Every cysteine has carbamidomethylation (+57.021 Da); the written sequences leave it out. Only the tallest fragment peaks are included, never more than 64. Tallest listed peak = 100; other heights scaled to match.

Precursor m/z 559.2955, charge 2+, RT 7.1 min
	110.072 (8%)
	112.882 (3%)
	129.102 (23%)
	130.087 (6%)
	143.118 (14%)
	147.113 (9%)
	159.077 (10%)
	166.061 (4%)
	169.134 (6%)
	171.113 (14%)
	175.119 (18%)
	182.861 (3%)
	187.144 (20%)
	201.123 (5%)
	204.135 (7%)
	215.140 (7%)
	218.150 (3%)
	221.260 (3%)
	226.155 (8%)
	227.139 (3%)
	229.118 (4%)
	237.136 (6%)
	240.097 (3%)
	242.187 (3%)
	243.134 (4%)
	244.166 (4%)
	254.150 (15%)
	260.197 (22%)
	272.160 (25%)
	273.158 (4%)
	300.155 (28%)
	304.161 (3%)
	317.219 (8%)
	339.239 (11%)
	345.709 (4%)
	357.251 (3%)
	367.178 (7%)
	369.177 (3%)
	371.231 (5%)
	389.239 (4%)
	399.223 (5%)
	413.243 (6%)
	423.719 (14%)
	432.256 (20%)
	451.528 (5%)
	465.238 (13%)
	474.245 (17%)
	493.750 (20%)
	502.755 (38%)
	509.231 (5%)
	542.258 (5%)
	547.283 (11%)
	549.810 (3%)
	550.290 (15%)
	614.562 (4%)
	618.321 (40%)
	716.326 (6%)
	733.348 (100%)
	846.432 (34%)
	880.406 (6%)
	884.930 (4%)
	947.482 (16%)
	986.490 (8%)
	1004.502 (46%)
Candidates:
1. IGTIDADKER: 0.99
Mods: none | Formula: C46H80N14O18 | Precursor mass error: -0.9 ppm | Explained intensity: 73% | Source protein: Inosine-5'-monophosphate dehydrogenase 3 (IMD3, P50095) | Residues: 254-263 | Measured neutral mass: 1116.576 Da | Peptide ends: one end was not made by the enzyme
Ion assignments: 733.348 [y6], 1004.502 [y9], 618.321 [y5], 502.755 [y9 2+], 846.432 [y7], 300.155 [IDA internal], 272.160 [b3], 432.256 [y3], 493.750 [y9-H2O 2+], 187.144 [TI-CO internal], 175.119 [y1], 474.245 [y8 2+], 947.482 [y8], 254.150 [b3-H2O], 550.290 [prec-H2O 2+], 423.719 [y7 2+], 171.113 [b2], 143.118 [a2], 465.238 [y8-H2O 2+], 547.283 [y4], 159.077 [GT internal], 986.490 [y9-H2O], 215.140 [TI internal], 367.178 [y6 2+], 716.326 [y6-NH3], 201.123 [ID-CO internal], 244.166 [a3], 229.118 [ID internal], 304.161 [y2]

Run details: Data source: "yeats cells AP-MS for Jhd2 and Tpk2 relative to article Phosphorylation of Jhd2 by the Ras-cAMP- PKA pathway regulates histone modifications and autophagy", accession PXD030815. The biological source of the sample is Saccharomyces cerevisiae. Recorded for this sample: material: affinity-purified protein complexes from cell lysate; medium: YPD rich medium; time: grown to OD600 1.0; extract: anti-FLAG or IgG bead affinity purification, on-bead trypsin digest. Enzyme: trypsin. The fragmentation method was HCD, and the measurements were made on Q Exactive HF.